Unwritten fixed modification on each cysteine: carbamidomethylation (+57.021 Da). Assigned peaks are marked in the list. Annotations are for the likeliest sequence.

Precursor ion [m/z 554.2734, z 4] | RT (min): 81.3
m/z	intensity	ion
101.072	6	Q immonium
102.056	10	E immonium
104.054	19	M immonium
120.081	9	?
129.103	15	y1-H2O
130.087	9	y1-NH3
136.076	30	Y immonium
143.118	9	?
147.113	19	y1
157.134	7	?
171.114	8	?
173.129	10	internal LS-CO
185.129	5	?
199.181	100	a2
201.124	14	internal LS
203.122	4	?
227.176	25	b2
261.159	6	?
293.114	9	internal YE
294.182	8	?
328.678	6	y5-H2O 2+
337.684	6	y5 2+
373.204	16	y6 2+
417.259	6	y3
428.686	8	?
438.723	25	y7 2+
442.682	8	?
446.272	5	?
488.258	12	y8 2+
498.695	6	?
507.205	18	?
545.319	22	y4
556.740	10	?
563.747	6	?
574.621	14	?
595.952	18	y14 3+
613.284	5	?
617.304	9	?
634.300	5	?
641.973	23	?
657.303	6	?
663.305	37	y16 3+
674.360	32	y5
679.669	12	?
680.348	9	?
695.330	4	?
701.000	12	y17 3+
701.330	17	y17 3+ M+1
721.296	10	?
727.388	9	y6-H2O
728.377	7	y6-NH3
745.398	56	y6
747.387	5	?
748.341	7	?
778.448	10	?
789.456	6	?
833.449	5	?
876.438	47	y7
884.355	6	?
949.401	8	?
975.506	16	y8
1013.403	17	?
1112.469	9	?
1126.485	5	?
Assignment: ILSDM[Oxidation]RSQYEVMAEQNRK, 0.99
Monoisotopic mass: 2213.0569 Da; Precursor error: +3.4 ppm; Backbone bonds with an ion: 10 of 17; From protein: Keratin, type I cytoskeletal 19 (KRT19, P08727); Location: 248-265; Observed mass: 2213.064 Da; Order not shown by the fragments: S3-D4, M5-E10, N16-R17

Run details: The material is from Homo sapiens. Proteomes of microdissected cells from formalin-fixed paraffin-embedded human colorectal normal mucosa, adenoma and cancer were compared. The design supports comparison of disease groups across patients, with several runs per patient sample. Sample details: material: colorectal tissue, microdissected cells (FFPE); clinical group: cancer. The proteins had been digested by trypsin. Fragmentation was done with HCD.